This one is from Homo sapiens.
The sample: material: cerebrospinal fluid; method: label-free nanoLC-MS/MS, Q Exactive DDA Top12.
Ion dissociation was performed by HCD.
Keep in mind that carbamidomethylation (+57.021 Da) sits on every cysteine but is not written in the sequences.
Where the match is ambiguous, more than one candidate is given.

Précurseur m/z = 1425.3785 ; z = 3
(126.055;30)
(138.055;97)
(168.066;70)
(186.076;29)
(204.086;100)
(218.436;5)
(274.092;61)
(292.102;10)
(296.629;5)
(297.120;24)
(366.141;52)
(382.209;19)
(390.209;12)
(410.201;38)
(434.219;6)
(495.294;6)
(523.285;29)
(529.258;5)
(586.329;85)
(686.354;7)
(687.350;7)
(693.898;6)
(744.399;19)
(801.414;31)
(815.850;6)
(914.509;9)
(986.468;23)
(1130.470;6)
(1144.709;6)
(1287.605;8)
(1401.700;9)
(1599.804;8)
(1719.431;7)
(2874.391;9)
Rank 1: QGQIIYNWQGAQSTQDEVAASAILTAQLDEELGGTPVQSR isolated at M+1
Match confidence: 55%
Identified fragments: y3 390.209, y5 586.329, y7 744.399, y8 801.414, y9 914.509, y12 1287.605, y15 1599.804, b3-NH3 297.120, b4-NH3 410.201, b5-NH3 523.285, b6-NH3 686.354, b8-NH3 986.468